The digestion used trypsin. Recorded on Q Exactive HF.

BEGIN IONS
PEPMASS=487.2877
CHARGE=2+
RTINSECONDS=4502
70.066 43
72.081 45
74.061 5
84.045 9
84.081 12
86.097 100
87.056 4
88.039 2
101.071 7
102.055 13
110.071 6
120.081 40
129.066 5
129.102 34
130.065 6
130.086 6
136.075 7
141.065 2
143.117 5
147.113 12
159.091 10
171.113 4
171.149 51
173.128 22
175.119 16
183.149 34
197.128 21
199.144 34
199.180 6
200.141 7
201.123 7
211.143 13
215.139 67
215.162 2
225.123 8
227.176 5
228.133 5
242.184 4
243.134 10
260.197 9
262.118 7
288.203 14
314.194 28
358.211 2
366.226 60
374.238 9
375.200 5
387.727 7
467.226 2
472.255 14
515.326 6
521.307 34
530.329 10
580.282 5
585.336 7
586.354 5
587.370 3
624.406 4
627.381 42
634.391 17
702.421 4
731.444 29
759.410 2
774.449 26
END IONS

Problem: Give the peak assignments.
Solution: 147.113 -> y1; 260.197 -> y2; 374.238 -> y3; 521.307 -> y4; 634.391 -> y5; 731.444 -> y6; 366.226 -> y6²⁺; 243.134 -> b2; 129.102 -> y1-H2O; 130.086 -> y1-NH3; 242.184 -> y2-H2O; 225.123 -> b2-H2O; 102.055 -> a1; 215.139 -> a2; 183.149 -> internal LP-CO; 200.141 -> internal NI-CO; 211.143 -> internal LP; 228.133 -> internal NI; 262.118 -> internal FN; 358.211 -> internal PIF; 375.200 -> internal IFN; 472.255 -> internal PIFN; 585.336 -> internal PIFNI; 70.066 -> P immonium; 84.045 -> E-H2O immonium; 84.081 -> K-NH3 immonium; 86.097 -> L/I immonium; 87.056 -> N immonium; 120.081 -> F immonium

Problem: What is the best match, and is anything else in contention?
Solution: ELPIFNIK (0.99)

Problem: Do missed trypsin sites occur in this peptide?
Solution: No, none.